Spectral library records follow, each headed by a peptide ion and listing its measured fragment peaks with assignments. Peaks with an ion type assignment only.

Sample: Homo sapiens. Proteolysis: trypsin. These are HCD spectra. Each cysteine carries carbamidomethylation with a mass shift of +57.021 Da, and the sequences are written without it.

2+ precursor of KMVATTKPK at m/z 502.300
70.0656[51] "P immonium"
72.0811[20] "V immonium"
84.0811[652] "K-NH3 immonium"
101.1075[88] "a1"
104.0528[34] "M immonium"
129.1020[1000] "y1-H2O"
147.1125[37] "y1"
203.1205[22] "int. MV-CO"
212.1388[22] "int. TK-H2O"
226.1544[69] "y2-H2O"
230.1490[91] "int. TK"
231.1157[20] "int. MV"
242.1307[25] "b2-H2O"
243.1151[49] "b2-NH3"
244.1647[216] "y2"
260.1419[54] "b2"
331.1954[25] "int. TTK"
341.1993[32] "b3-H2O"
359.2099[45] "b3"
372.2607[30] "y3"
373.2060[18] "int. VATT"
430.2470[29] "b4"
473.3071[26] "y4"
493.2959[75] "precursor-H2O++"
493.7902[103] "precursor-NH3++"
574.3539[57] "y5"
632.3381[28] "b6"
645.3910[139] "y6"
744.4587[205] "y7"
760.4332[40] "b7"
875.4986[138] "y8"
Assignment confidence: confident, 99%

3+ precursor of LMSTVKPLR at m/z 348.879
74.0605[46] "T immonium"
84.0811[138] "K-NH3 immonium"
86.0967[1000] "L/I immonium"
104.0530[237] "M immonium"
161.0915[46] "int. ST-CO"
175.1185[203] "y1"
189.0865[49] "int. ST"
217.1363[157] "a2"
357.2374[54] "y6++"
385.2544[317] "y3"
400.7513[226] "y7++"
466.2722[141] "y8++"
513.3501[183] "y4"
612.4167[112] "y5"
713.4637[61] "y6"
800.4942[53] "y7"
Assignment confidence: confident, 99%

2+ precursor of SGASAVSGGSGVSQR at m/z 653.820
145.0605[97] "b2"
159.0760[73] "int. AS"
175.1184[99] "y1"
198.0870[47] "b3-H2O"
216.0972[148] "b3"
258.1452[40] "int. SAV"
285.1187[195] "b4-H2O"
303.1300[73] "b4"
346.1718[46] "a5"
356.1551[288] "b5-H2O"
374.1654[206] "b5"
390.2073[88] "y3"
445.2424[58] "a6"
455.2234[95] "b6-H2O"
473.2332[80] "b6"
546.3005[58] "y5"
633.3286[59] "y6"
645.3008[133] "precursor-NH3++"
690.3500[119] "y7"
747.3721[407] "y8"
834.4041[1000] "y9"
933.4720[365] "y10"
1004.5073[114] "y11"
1091.5450[53] "y12"
Assignment confidence: confident, 99%